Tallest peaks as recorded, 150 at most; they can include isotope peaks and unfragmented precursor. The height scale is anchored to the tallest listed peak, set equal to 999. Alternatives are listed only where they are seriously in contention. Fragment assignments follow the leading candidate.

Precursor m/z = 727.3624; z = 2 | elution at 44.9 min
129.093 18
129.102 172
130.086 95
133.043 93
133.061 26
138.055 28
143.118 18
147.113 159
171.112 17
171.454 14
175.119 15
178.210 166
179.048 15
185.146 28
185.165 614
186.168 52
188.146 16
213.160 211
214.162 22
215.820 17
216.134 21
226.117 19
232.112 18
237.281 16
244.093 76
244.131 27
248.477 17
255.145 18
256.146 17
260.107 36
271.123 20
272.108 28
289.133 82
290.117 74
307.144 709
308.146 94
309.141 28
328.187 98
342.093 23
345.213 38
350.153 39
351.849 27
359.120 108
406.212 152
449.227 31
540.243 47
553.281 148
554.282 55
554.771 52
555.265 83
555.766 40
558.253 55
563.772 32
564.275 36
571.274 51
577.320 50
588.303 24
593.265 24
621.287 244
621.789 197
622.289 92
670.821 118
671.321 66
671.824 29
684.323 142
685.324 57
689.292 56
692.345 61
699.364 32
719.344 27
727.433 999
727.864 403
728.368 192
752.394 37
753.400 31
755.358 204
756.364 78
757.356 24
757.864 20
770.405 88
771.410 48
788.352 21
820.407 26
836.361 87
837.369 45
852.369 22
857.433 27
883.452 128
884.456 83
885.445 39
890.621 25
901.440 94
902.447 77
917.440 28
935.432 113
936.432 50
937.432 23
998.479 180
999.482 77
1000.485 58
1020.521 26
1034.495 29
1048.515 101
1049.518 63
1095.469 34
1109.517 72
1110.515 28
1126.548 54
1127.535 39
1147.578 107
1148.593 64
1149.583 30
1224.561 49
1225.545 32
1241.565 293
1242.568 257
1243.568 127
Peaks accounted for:
y(1)+ +K: 147.113
y(2)+ +C(cam): 307.144
y(3)+ +V: 406.212
y(4)+ +F: 553.281
y(5)+ +M: 684.323
y(6)+ +A: 755.358
y(7)+ +K: 883.452
y(8)+ +D: 998.479
y(9)+ +Q: 1126.548
y(9)++: 563.772
y(10)+ +D: 1241.565
y(10)++: 621.287
y(11)++ +V: 670.821
b(2)+ +LV: 213.160
b(3)+ +D: 328.187
b(5)+ +QD: 571.274
b(6)+ +K: 699.364
b(7)+ +A: 770.405
b(8)+ +M: 901.440
b(9)+ +F: 1048.515
b(10)+ +V: 1147.578
y(1)-H2O+: 129.102
y(1)-NH3+: 130.086
y(2)-H2O+: 289.133
y(2)-NH3+: 290.117
y(9)-NH3+: 1109.517
y(9)-H2O++: 554.771
y(9)-NH3++: 555.265
b(7)-H2O+: 752.394
a(2)+: 185.165
a(9)+: 1020.521
internal-DK-CO: 216.134
internal-VC(cam)-CO: 232.112
internal-DQ: 244.093
internal-DK: 244.131
internal-VC(cam): 260.107
internal-AMF: 350.153
internal-DQD: 359.120
C(cam) immonium: 133.043
a(2)+ M+1: 186.168
b(2)+ M+1: 214.162
y(2)+ M+1: 308.146
y(4)+ M+1: 554.282
y(9)-NH3++ M+1: 555.766
y(9)++ M+1: 564.275
y(10)++ M+1: 621.789
y(10)++ M+2: 622.289
y(11)++ M+1: 671.321
y(11)++ M+2: 671.824
y(5)+ M+1: 685.324
b(7)-H2O+ M+1: 753.400
y(6)+ M+1: 756.364
b(7)+ M+1: 771.410
y(7)+ M+1: 884.456
b(8)+ M+1: 902.447
y(8)+ M+1: 999.482
y(8)+ M+2: 1000.485
b(9)+ M+1: 1049.518
y(9)-NH3+ M+1: 1110.515
y(10)+ M+1: 1242.568
y(10)+ M+2: 1243.568
Candidates, best first: {"LVDQDKAMFVC(cam)K": "99%"}
Mods: carbamidomethylation on C11
Elemental formula: C63H104N16O19S2
Error: -0.2 ppm
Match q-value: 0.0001
Neutral mass: 1452.710 Da
Order not fixed by the main ion series: none

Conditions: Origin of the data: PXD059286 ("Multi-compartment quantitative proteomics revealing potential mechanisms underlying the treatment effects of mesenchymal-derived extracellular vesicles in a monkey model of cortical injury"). Organism(s): Macaca mulatta. Aged female rhesus monkeys received a cortical injury to the hand area of primary motor cortex and were given intravenous vehicle (PBS) or mesenchymal stromal cell-derived extracellular vesicles; brain tissue, CSF and plasma proteomes were profiled over time. These runs are depleted plasma collected 14 days after injury, before the second infusion, from six monkeys. The digesting enzyme was trypsin. The measurements used Orbitrap Fusion Lumos as the mass spectrometer and HCD for fragmentation.